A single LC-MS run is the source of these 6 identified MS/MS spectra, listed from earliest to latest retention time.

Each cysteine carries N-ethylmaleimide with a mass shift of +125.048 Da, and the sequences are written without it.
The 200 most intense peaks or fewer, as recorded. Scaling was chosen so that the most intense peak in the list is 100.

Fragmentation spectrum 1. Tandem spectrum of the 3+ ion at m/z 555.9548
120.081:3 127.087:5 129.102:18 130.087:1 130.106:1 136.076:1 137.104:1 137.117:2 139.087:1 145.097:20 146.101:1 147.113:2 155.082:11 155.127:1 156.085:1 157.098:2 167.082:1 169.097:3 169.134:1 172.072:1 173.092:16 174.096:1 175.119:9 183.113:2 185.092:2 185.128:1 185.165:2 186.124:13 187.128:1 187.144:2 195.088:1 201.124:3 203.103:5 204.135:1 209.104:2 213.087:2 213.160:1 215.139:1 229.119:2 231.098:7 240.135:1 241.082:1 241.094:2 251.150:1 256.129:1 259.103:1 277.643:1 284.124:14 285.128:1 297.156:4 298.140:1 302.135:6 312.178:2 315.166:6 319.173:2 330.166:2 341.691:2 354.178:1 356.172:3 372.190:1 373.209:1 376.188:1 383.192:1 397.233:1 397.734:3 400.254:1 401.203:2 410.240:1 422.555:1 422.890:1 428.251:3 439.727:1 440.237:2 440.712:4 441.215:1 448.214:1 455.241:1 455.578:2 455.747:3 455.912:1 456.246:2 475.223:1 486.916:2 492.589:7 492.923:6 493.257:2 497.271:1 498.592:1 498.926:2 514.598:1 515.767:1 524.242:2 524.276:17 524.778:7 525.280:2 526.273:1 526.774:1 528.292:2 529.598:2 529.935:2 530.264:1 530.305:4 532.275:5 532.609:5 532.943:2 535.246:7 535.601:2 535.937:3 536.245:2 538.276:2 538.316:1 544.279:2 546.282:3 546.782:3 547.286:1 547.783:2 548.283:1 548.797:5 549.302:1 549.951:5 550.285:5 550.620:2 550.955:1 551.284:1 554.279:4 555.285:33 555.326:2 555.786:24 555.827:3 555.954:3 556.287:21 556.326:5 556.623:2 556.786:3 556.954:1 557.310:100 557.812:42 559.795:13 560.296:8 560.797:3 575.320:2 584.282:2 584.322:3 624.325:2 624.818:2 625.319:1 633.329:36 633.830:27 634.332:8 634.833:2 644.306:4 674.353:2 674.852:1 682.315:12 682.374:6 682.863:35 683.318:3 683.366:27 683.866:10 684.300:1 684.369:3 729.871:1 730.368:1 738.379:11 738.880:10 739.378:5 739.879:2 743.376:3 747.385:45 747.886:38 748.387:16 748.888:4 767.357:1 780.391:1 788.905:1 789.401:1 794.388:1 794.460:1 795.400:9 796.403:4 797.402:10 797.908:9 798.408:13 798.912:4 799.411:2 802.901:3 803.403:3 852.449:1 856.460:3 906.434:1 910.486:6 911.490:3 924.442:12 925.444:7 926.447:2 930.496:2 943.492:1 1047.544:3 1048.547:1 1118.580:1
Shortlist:
1) ATEVFAHIDKNQHR - near certain
Mods: none
Precursor mass error: +2.6 ppm
Source protein: Small ribosomal subunit protein mS39 (Ptcd3, A1Z9A8)
Order not shown by the fragments: none
Fragment assignments:
747.385: y12++
747.886: y12++ M+1
633.329: y10++
682.863: y11++
683.366: y11++ M+1
633.830: y10++ M+1
145.097: a2
524.276: y8++
748.387: y12++ M+2
173.092: b2
284.124: b3-H2O
559.795: y9++
155.082: b2-H2O
738.379: y12-H2O++
683.866: y11++ M+2
797.402: y6
738.880: y12-H2O++ M+1
175.119: y1
634.332: y10++ M+2
560.296: y9++ M+1
524.778: y8++ M+1
231.098: int TE
302.135: b3
910.486: y7
682.374: y5
532.275: y13+++
549.951: precursor-H2O+++
532.609: y13+++ M+1
203.103: int TE-CO
739.378: y12-H2O++ M+2
550.285: precursor-H2O+++ M+1
748.888: y12++ M+3
554.279: y4
555.954: precursor+++
120.081: imm F
1047.544: y8
201.124: int EV-CO
455.747: y7++
560.797: y9++ M+2
911.490: y7 M+1
356.172: int FAH
684.369: y11++ M+3
532.943: y13+++ M+2
525.280: y8++ M+2
229.119: int EV
550.620: precursor-H2O+++ M+2
440.237: y3
624.818: y10-NH3++
634.833: y10++ M+3
213.087: int TE-H2O
455.578: y11+++
341.691: y5++
312.178: y2
456.246: y11+++ M+2
674.353: y11-NH3++
330.166: int TEV
401.203: b4
209.104: int AH
739.879: y12-H2O++ M+3
498.926: y12+++ M+1
624.325: y10-H2O++
285.128: b3-H2O M+1
498.592: y12+++
455.912: y11+++ M+1
1118.580: y9
376.188: int EVF
625.319: y10-NH3++ M+1
674.852: y11-NH3++ M+1
373.209: a4
789.401: y13-NH3++
455.241: int VFAH
550.955: precursor-H2O+++ M+3
251.150: int HI
174.096: b2 M+1
1048.547: y8 M+1
156.085: b2-H2O M+1
515.767: y8-NH3++
788.905: y13-H2O++
146.101: a2 M+1
383.192: b4-H2O
277.643: y4++

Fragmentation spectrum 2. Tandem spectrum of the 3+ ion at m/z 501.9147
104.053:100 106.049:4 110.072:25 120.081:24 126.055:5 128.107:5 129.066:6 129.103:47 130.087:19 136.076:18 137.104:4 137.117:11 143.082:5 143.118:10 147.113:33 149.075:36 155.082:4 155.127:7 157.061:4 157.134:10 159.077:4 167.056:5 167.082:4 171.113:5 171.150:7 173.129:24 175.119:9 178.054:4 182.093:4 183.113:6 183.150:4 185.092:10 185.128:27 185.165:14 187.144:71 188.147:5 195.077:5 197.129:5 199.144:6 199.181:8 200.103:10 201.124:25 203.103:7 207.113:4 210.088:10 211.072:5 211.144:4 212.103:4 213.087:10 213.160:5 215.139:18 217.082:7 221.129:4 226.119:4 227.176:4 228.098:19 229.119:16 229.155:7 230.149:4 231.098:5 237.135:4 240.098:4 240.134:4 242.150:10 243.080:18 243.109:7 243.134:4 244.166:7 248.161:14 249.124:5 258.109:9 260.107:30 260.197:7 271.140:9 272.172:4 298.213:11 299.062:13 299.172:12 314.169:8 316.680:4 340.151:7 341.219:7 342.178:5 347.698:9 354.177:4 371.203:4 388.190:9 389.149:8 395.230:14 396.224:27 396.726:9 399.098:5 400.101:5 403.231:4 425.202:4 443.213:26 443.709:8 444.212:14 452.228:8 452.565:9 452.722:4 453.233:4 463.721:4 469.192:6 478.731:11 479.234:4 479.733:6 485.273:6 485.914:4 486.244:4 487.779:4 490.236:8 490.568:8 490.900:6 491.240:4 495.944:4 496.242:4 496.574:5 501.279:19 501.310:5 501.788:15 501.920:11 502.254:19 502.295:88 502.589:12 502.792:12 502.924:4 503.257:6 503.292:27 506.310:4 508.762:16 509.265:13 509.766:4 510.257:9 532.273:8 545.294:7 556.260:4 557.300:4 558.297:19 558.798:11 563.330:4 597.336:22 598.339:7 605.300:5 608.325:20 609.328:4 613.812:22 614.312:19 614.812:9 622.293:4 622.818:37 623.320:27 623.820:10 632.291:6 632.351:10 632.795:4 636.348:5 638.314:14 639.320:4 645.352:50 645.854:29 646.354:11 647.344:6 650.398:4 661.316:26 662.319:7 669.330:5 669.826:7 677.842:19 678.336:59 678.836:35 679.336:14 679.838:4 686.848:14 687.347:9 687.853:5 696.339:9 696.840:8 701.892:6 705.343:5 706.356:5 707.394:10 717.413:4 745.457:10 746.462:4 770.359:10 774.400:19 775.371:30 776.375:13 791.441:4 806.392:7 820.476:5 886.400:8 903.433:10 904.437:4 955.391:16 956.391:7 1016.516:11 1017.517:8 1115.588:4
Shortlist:
1) MQEVLQHQDFTK - near certain
Mods: none
Precursor mass error: +2.3 ppm
Source protein: AT21416p (Past1, Q8T8W3)
Order not shown by the fragments: none
Fragment assignments:
104.053: imm M
678.336: y11-NH3++
129.103: y1-H2O
622.818: y10++
678.836: y11-NH3++ M+1
147.113: y1
260.107: b2
775.371: y6
623.320: y10++ M+1
443.213: y7-H2O++
110.072: imm H
120.081: imm F
613.812: y10-H2O++
614.312: y10-H2O++ M+1
677.842: y11-H2O++
130.087: y1-NH3
558.297: y9++
243.080: b2-NH3
508.762: y8++
395.230: y3
638.314: y5
679.336: y11-NH3++ M+2
686.848: y11++
248.161: y2
776.375: y6 M+1
509.265: y8++ M+1
558.798: y9++ M+1
1016.516: y8
903.433: y7
623.820: y10++ M+2
388.190: y6++
687.347: y11++ M+1
510.257: y4
614.812: y10-H2O++ M+2
1017.517: y8 M+1
886.400: y7-NH3
443.709: y7-NH3++
389.149: b3
341.219: int VLQ
687.853: y11++ M+2
496.574: precursor-NH3+++ M+1
230.149: y2-H2O
679.838: y11-NH3++ M+3
509.766: y8++ M+2
904.437: y7 M+1
425.202: b7-NH3++
1115.588: y9
496.242: precursor-NH3+++
639.320: y5 M+1

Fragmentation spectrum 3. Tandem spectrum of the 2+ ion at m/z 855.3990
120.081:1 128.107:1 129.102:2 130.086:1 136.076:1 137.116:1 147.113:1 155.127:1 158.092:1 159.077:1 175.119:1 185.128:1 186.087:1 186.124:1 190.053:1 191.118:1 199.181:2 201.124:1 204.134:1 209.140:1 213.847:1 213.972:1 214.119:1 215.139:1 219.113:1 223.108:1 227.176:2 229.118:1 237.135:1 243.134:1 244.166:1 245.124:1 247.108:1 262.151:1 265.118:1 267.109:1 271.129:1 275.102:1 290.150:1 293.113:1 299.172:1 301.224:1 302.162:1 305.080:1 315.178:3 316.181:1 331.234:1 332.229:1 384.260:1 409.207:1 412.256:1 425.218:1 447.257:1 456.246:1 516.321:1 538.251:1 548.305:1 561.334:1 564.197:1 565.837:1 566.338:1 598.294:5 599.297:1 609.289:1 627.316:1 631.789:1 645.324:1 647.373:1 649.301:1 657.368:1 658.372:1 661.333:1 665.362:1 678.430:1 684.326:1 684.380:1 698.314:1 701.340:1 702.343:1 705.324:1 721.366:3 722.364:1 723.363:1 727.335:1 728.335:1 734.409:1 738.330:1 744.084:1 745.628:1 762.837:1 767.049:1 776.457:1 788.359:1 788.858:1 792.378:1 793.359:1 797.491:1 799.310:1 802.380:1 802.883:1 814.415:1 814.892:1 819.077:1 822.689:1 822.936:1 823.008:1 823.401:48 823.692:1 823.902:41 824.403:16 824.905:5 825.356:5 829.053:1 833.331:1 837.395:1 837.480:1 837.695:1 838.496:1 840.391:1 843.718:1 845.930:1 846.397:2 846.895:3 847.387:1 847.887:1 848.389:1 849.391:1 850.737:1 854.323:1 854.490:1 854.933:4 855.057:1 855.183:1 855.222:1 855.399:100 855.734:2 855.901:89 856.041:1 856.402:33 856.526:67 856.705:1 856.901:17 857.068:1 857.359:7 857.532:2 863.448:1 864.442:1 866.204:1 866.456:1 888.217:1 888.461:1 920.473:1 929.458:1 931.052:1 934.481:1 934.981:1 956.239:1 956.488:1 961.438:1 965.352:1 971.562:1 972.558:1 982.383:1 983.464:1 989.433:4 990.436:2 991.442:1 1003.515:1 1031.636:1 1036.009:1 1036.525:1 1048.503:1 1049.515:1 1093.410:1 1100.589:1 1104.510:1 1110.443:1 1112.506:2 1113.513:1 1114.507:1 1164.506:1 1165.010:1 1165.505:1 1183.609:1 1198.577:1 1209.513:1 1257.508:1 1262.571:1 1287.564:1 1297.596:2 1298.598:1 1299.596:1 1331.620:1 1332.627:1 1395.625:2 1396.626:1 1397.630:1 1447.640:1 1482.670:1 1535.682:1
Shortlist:
1) SARPADEFDM[Oxidation]LAQSR - very likely
Mods: oxidation on M10
Precursor mass error: -0.3 ppm
Source protein: GH05942p (DmTOM1, Q9VSZ1)
Order not shown by the fragments: S1-A2, P4-D6, F8-D9, M10-Q13
Fragment assignments:
855.399: precursor++
855.901: precursor++ M+1
823.401: precursor-CH4SO++
823.902: precursor-CH4SO++ M+1
856.402: precursor++ M+2
856.901: precursor++ M+3
824.403: precursor-CH4SO++ M+2
824.905: precursor-CH4SO++ M+3
598.294: b6
989.433: b9
846.895: precursor-H2O++ M+1
315.178: b3
721.366: y6
1112.506: y9
846.397: precursor-H2O++
990.436: b9 M+1
1395.625: y12
1048.503: y9-CH4SO
175.119: y1
657.368: y6-CH4SO
599.297: b6 M+1
1113.513: y9 M+1
727.335: b7
722.364: y6 M+1
1396.626: y12 M+1
120.081: imm F
1331.620: y12-CH4SO
1049.515: y9-CH4SO M+1
698.314: y12++
1114.507: y9 M+2
658.372: y6-CH4SO M+1
991.442: b9 M+2
1332.627: y12-CH4SO M+1
316.181: b3 M+1
159.077: b2
262.151: y2
245.124: y2-NH3
728.335: b7 M+1
983.464: y8
158.092: y1-NH3
1397.630: y12 M+2
723.363: y6 M+2
961.438: a9
1209.513: y10-H2O
1535.682: b14

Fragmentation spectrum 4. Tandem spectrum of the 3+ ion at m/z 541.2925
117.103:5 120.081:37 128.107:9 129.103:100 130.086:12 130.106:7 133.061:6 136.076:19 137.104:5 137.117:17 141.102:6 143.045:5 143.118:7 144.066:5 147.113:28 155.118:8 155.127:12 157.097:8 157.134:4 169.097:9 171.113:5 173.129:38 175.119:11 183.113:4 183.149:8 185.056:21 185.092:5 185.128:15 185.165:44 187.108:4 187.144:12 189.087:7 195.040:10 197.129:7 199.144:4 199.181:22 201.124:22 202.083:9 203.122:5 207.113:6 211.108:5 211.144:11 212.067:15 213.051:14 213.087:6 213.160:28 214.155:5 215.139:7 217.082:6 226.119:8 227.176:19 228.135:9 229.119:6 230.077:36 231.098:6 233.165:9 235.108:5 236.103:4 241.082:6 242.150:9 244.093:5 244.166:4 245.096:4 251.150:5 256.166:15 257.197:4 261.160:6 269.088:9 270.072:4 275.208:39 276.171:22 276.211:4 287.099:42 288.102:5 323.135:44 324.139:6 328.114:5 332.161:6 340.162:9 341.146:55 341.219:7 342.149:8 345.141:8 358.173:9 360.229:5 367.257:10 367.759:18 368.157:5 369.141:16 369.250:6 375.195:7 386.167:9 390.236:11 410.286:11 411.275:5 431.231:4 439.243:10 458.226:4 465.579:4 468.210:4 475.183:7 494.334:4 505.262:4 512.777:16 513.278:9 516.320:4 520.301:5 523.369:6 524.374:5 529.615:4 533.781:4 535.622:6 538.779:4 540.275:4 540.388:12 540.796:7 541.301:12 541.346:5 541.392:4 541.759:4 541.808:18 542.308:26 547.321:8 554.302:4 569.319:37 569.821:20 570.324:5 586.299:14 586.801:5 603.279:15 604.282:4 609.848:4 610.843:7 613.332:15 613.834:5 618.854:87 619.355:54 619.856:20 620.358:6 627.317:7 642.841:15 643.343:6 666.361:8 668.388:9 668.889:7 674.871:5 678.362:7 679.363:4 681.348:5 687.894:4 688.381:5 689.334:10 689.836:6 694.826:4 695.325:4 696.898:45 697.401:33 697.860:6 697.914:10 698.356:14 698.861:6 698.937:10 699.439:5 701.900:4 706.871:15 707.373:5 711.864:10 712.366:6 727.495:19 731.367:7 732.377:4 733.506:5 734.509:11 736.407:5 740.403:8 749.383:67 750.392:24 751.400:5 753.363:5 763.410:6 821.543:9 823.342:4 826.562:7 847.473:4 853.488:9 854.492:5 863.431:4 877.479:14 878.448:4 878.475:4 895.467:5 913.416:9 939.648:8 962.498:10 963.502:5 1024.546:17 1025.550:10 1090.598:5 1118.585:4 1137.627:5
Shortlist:
1) DNGVVLFKPFDDKK - near certain
Mods: none
Precursor mass error: +2.8 ppm
Source protein: Protein disulfide-isomerase (Pdi, P54399)
Order not shown by the fragments: D1-N2, P9-F10
Fragment assignments:
129.103: y1-H2O
618.854: y10++
749.383: y6
619.355: y10++ M+1
696.898: y12++
287.099: b3
275.208: y2
120.081: imm F
569.319: y9++
230.077: b2
697.401: y12++ M+1
147.113: y1
750.392: y6 M+1
569.821: y9++ M+1
619.856: y10++ M+2
1024.546: y8
369.141: b4-NH3
512.777: y8++
256.166: int GVV
603.279: int PFDDK
212.067: b2-H2O
213.051: b2-NH3
877.479: y7
130.086: y1-NH3
390.236: y3
1025.550: y8 M+1
439.243: y7++
513.278: y8++ M+1
269.088: b3-H2O
386.167: b4
202.083: a2
358.173: a4
668.388: y11++
731.367: y6-H2O
475.183: int PFDD
668.889: y11++ M+1
375.195: y6++
130.106: y1-H2O M+1
620.358: y10++ M+3
369.250: int GVVL
751.400: y6 M+2
570.324: y9++ M+2
288.102: b3 M+1
368.157: b4-H2O
1137.627: y9
360.229: int VLF
688.381: y12-NH3++
604.282: int PFDDK M+1
276.211: y2 M+1
878.475: y7 M+1
609.848: y10-H2O++
468.210: b5-NH3
270.072: b3-NH3
687.894: y12-H2O++
187.108: y3-NH3++
505.262: y4
257.197: y2-H2O

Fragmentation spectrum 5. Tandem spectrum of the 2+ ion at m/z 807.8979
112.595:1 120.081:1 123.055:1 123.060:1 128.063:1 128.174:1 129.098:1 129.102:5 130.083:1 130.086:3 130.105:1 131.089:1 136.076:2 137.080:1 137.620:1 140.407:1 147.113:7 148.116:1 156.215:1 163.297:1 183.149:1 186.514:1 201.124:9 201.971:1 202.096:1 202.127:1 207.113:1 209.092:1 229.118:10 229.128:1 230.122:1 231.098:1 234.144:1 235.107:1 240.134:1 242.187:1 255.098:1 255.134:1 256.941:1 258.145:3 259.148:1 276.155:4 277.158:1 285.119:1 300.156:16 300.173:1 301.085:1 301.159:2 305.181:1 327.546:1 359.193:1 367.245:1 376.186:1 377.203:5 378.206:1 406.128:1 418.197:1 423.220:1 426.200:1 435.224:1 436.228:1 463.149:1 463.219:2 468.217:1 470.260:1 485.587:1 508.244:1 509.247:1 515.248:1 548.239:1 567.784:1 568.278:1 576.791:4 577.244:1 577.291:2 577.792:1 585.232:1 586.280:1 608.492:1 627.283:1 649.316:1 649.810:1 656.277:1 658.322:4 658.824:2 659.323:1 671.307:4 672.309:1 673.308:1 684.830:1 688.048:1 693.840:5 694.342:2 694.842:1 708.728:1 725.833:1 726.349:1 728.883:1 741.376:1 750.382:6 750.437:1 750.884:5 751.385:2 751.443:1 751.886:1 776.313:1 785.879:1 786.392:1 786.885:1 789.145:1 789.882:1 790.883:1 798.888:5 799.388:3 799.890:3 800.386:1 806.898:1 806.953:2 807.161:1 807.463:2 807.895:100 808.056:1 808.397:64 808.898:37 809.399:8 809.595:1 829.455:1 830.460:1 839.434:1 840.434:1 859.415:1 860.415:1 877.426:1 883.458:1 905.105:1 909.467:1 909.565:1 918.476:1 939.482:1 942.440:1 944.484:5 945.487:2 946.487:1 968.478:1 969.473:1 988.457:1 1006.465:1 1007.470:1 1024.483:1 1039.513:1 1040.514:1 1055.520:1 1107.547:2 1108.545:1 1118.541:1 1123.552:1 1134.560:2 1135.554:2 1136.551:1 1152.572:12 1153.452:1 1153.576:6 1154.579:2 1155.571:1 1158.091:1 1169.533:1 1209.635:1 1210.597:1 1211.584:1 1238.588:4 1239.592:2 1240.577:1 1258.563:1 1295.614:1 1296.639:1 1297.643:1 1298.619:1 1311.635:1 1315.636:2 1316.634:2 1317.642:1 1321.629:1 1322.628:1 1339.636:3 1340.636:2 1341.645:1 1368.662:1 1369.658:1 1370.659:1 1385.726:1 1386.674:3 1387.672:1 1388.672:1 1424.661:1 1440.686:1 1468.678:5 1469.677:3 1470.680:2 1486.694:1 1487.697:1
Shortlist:
1) DIAYPLRDYMTEK - near certain
Mods: none
Precursor mass error: +3.3 ppm
Order not shown by the fragments: none
Fragment assignments:
807.895: precursor++
808.397: precursor++ M+1
808.898: precursor++ M+2
300.156: b3
1152.572: y9
229.118: b2
201.124: a2
809.399: precursor++ M+3
147.113: y1
750.382: y12++
1153.576: y9 M+1
377.203: y3
693.840: y11++
750.884: y12++ M+1
129.102: y1-H2O
798.888: precursor-H2O++
1468.678: b12
944.484: b8
658.322: y10++
576.791: y9++
1238.588: b10
671.307: y5
276.155: y2
799.388: precursor-H2O++ M+1
1339.636: b11
1469.677: b12 M+1
799.890: precursor-H2O++ M+2
1386.674: y11
258.145: y2-H2O
130.086: y1-NH3
694.342: y11++ M+1
1315.636: y10
1154.579: y9 M+2
751.385: y12++ M+2
136.076: imm Y
945.487: b8 M+1
1239.592: b10 M+1
1107.547: b9
577.291: y9++ M+1
1340.636: b11 M+1
658.824: y10++ M+1
1470.680: b12 M+2
1135.554: y9-NH3
1134.560: y9-H2O
301.159: b3 M+1
463.219: b4
1316.634: y10 M+1
672.309: y5 M+1
1387.672: y11 M+1
694.842: y11++ M+2
508.244: y4
1321.629: b11-H2O
207.113: int AY-CO
577.792: y9++ M+2
659.323: y10++ M+2
1341.645: b11 M+2
435.224: a4
1136.551: y9-NH3 M+1
751.886: y12++ M+3
1210.597: a10
1108.545: b9 M+1
942.440: y7
202.127: a2 M+1
1055.520: y8
946.487: b8 M+2
568.278: y9-NH3++
829.455: b7
649.316: y10-H2O++
1317.642: y10 M+2
378.206: y3 M+1
1440.686: a12
1388.672: y11 M+2
1298.619: y10-NH3
359.193: y3-H2O
1322.628: b11-H2O M+1
230.122: b2 M+1
673.308: y5 M+2
148.116: y1 M+1
649.810: y10-NH3++
1369.658: y11-NH3
259.148: y2-H2O M+1
130.105: y1-H2O M+1
235.107: int AY
800.386: precursor-H2O++ M+3
1368.662: y11-H2O
1370.659: y11-NH3 M+1
509.247: y4 M+1
741.376: y12-H2O++
231.098: int TE
830.460: b7 M+1
1311.635: a11
277.158: y2 M+1
684.830: y11-H2O++
725.833: b12-H2O++
131.089: y1-NH3 M+1
567.784: y9-H2O++
436.228: a4 M+1
137.080: imm Y M+1
367.245: int PLR

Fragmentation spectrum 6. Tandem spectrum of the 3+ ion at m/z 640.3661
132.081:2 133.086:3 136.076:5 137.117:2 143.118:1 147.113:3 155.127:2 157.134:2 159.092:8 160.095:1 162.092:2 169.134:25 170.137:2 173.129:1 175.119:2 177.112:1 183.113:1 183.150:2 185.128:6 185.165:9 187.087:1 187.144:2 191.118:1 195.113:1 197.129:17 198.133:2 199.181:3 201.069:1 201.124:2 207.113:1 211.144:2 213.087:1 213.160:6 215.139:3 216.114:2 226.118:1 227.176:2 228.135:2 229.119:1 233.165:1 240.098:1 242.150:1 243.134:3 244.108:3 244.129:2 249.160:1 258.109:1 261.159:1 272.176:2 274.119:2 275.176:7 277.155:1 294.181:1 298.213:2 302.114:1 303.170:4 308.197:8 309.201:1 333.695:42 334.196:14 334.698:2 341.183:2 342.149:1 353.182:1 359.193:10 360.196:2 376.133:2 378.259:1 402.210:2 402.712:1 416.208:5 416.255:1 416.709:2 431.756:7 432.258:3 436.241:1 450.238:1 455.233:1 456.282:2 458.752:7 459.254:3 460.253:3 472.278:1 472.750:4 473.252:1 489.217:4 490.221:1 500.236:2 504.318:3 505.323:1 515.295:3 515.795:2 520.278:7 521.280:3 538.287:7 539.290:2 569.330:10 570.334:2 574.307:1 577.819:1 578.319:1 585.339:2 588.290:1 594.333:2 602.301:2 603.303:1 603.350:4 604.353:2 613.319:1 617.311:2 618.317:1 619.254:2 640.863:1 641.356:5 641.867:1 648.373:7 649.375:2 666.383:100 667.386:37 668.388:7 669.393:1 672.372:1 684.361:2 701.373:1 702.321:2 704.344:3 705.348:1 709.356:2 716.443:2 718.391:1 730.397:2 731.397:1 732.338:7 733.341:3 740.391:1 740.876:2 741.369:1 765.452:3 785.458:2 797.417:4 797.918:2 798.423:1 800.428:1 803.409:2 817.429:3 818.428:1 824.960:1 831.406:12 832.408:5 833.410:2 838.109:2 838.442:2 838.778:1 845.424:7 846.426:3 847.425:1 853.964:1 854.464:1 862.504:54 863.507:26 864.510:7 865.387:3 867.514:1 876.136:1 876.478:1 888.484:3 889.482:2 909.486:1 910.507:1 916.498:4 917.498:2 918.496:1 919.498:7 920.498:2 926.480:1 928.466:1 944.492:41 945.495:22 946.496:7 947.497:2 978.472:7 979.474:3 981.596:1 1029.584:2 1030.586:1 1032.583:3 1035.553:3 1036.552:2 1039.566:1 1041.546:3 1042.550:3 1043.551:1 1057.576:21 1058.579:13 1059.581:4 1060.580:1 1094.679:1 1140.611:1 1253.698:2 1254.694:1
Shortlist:
1) LVDKFCLIPVPPLPDK - near certain
Mods: only the fixed ones
Precursor mass error: +6.6 ppm
Source protein: Sorting nexin (SH3PX1, Q9NCC3)
Order not shown by the fragments: L1-V2, D3-K4, P14-D15
Fragment assignments:
666.383: y6
862.504: y8
333.695: y6++
944.492: b7
667.386: y6 M+1
863.507: y8 M+1
169.134: int PV-CO
945.495: b7 M+1
1057.576: b8
197.129: int PV
334.196: y6++ M+1
1058.579: b8 M+1
831.406: b6
359.193: y3
569.330: y5
185.165: a2
308.197: int PPL
668.388: y6 M+2
431.756: y8++
946.496: b7 M+2
648.373: y6-H2O
864.510: y8 M+2
520.278: int PPLPD
213.160: b2
832.408: b6 M+1
416.208: b6++
603.350: b5
1059.581: b8 M+2
916.498: a7
472.750: b7++
489.217: int FCL
432.258: y8++ M+1
199.181: int LI-CO
504.318: int PVPPL
765.452: y7
147.113: y1
521.280: int PPLPD M+1
570.334: y5 M+1
917.498: a7 M+1
947.497: b7 M+3
1253.698: b10
649.375: y6-H2O M+1
1029.584: a8
211.144: int IP
334.698: y6++ M+2
170.137: int PV-CO M+1
227.176: int LI
602.301: int FCLI
183.150: int IP-CO
803.409: a6
244.129: y2-H2O
198.133: int PV M+1
833.410: b6 M+2
416.709: b6++ M+1
617.311: int KFCL
585.339: b5-H2O
376.133: int FC
456.282: b4
619.254: int DKFC
604.353: b5 M+1
360.196: y3 M+1
341.183: y3-H2O
473.252: b7++ M+1
918.496: a7 M+2
1030.586: a8 M+1
455.233: int CLI
853.964: y14++
1254.694: b10 M+1
472.278: y4
309.201: int PPL M+1
669.393: y6 M+3
490.221: int FCL M+1
618.317: int KFCL M+1
342.149: int CL
577.819: b9++
854.464: y14++ M+1
1060.580: b8 M+3
195.113: int PP
578.319: b9++ M+1
505.323: int PVPPL M+1
294.181: int PVP
213.087: int PD
1039.566: b8-H2O
926.480: b7-H2O
603.303: int FCLI M+1

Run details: The biological source of the sample is Drosophila melanogaster. The study asks how the E3 ubiquitin ligase Hakai contributes to the m6A mRNA methyltransferase complex in Drosophila S2R+ cells. Proteome analyses compared Hakai-depleted cells with lacZ dsRNA control cells using SILAC forward and reverse label swaps, and label-free proteomes were acquired for control knockdowns. For digestion, trypsin was used. The instrument was Q Exactive Plus, and the fragmentation method was HCD.